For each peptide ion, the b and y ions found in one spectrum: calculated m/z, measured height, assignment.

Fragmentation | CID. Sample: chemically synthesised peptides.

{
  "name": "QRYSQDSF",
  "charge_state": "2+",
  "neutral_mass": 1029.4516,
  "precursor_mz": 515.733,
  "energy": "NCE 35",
  "mzs": [166.086, 253.118, 268.135, 285.167, 332.164, 368.145, 389.678, 433.194, 448.230, 451.704, 496.204, 535.262, 583.236, 663.321, 746.299, 778.348, 865.380],
  "intensities": [305, 288, 51, 135, 34, 119, 51, 999, 68, 17, 85, 68, 51, 271, 119, 339, 356],
  "ann": ["y1", "y2", "b4 2+", "b2", "b5 2+", "y3", "b6 2+", "b7 2+", "b3", "y7 2+", "y4", "b4", "y5", "b5", "y6", "b6", "b7"]
}

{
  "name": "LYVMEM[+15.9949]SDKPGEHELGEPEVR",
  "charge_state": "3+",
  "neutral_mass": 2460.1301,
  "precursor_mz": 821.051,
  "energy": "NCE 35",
  "mzs": [274.187, 277.155, 315.166, 343.677, 376.223, 403.230, 500.283, 507.264, 533.270, 557.251, 605.778, 626.302, 629.325, 634.289, 636.306, 674.828, 686.347, 698.810, 738.876, 767.339, 783.342, 796.389, 799.431, 831.861, 839.905, 870.374, 888.403, 913.423, 916.913, 928.473, 977.944, 981.435, 985.401, 1029.961, 1043.464, 1065.532, 1092.999, 1094.482, 1113.495, 1144.016, 1174.530, 1210.548, 1251.596, 1348.649, 1396.612, 1476.744],
  "intensities": [150, 100, 10, 20, 60, 10, 260, 40, 60, 10, 20, 30, 80, 30, 50, 440, 270, 30, 589, 200, 230, 140, 999, 130, 190, 50, 180, 210, 30, 160, 110, 270, 130, 20, 450, 70, 350, 390, 70, 50, 40, 20, 10, 60, 30, 10],
  "ann": ["y2", "b2", "y5 2+", "y6 2+", "b3", "y3", "y4", "b4", "y9 2+", "b9 2+", "b10 2+", "y11 2+", "y5", "b11 2+", "b5", "y12 2+", "y6", "b12 2+", "y13 2+", "b13 2+", "b6", "y14 2+", "y7", "b14 2+", "y15 2+", "b7", "b15 2+", "y16 2+", "b16 2+", "y8", "y17 2+", "b17 2+", "b8", "b18 2+", "y18 2+", "y9", "y19 2+", "b19 2+", "b9", "b20 2+", "y20 2+", "b10", "y11", "y12", "b12", "y13"]
}

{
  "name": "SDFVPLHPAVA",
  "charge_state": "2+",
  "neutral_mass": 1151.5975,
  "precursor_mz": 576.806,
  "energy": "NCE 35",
  "mzs": [247.640, 350.135, 352.708, 357.213, 449.203, 475.777, 482.748, 494.272, 532.282, 533.290, 546.256, 659.340, 704.409, 796.399, 803.477, 950.546, 964.489],
  "intensities": [20, 240, 20, 40, 490, 100, 20, 20, 200, 40, 20, 20, 999, 50, 90, 40, 10],
  "ann": ["y5 2+", "b3", "y7 2+", "y4", "b4", "y9 2+", "b9 2+", "y5", "b10 2+", "y10 2+", "b5", "b6", "y7", "b7", "y8", "y9", "b9"]
}

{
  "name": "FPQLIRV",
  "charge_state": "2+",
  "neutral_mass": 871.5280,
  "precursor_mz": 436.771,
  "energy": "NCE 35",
  "mzs": [245.128, 274.187, 314.711, 363.237, 373.187, 378.232, 387.271, 486.271, 500.355, 599.355, 628.414, 725.467, 755.456],
  "intensities": [100, 100, 50, 999, 40, 300, 310, 40, 160, 30, 330, 50, 20],
  "ann": ["b2", "y2", "y5 2+", "y6 2+", "b3", "b6 2+", "y3", "b4", "y4", "b5", "y5", "y6", "b6"]
}

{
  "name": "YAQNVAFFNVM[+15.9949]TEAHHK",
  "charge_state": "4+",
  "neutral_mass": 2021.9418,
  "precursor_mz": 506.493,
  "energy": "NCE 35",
  "mzs": [410.529, 435.200, 459.552, 477.209, 483.231, 484.735, 541.756, 576.278, 615.290, 621.310, 647.315, 688.824, 724.343, 794.383],
  "intensities": [30, 20, 150, 70, 50, 30, 80, 190, 220, 20, 80, 999, 350, 20],
  "ann": ["y10 3+", "y7 2+", "y11 3+", "b4", "y12 3+", "y8 2+", "y9 2+", "b5", "y10 2+", "y5", "b6", "y11 2+", "y12 2+", "b7"]
}

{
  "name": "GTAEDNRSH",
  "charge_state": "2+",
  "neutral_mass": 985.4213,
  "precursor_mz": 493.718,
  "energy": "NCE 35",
  "mzs": [156.077, 159.076, 230.114, 243.109, 257.130, 314.644, 359.156, 372.667, 379.165, 399.210, 414.683, 416.183, 465.207, 474.183, 513.253, 588.226, 628.280, 744.327, 757.322, 828.359, 831.359],
  "intensities": [160, 30, 30, 60, 40, 50, 60, 10, 150, 100, 999, 100, 200, 180, 350, 30, 400, 70, 250, 180, 350],
  "ann": ["y1", "b2", "b3", "y2", "y4 2+", "y5 2+", "b4", "b7 2+", "y6 2+", "y3", "y7 2+", "b8 2+", "y8 2+", "b5", "y4", "b6", "y5", "b7", "y6", "y7", "b8"]
}

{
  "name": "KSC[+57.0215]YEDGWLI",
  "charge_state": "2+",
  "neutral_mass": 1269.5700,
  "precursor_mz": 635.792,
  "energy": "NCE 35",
  "mzs": [245.186, 376.165, 392.153, 431.265, 488.287, 513.703, 539.228, 570.245, 603.314, 668.271, 732.356, 783.298, 840.319, 895.420, 1026.399, 1055.450, 1139.483, 1142.482],
  "intensities": [260, 50, 130, 30, 50, 260, 90, 999, 130, 110, 60, 90, 60, 40, 969, 20, 410, 20],
  "ann": ["y2", "b3", "b6 2+", "y3", "y4", "b8 2+", "b4", "b9 2+", "y5", "b5", "y6", "b6", "b7", "y7", "b8", "y8", "b9", "y9"]
}

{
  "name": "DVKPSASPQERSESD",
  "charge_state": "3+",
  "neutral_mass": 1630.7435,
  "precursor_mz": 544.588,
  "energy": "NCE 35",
  "mzs": [215.103, 221.077, 343.198, 350.119, 391.706, 437.151, 455.735, 474.207, 517.723, 520.256, 527.282, 593.253, 598.320, 641.823, 645.284, 685.352, 706.344, 709.331, 722.295, 749.860, 782.404, 850.354, 947.406],
  "intensities": [50, 220, 90, 20, 20, 70, 130, 999, 160, 50, 20, 80, 240, 110, 170, 589, 799, 340, 170, 979, 10, 50, 50],
  "ann": ["b2", "y2", "b3", "y3", "b8 2+", "y4", "b9 2+", "y8 2+", "y9 2+", "b10 2+", "b5", "y5", "b6", "b12 2+", "y12 2+", "b7", "b13 2+", "y13 2+", "y6", "b14 2+", "b8", "y7", "y8"]
}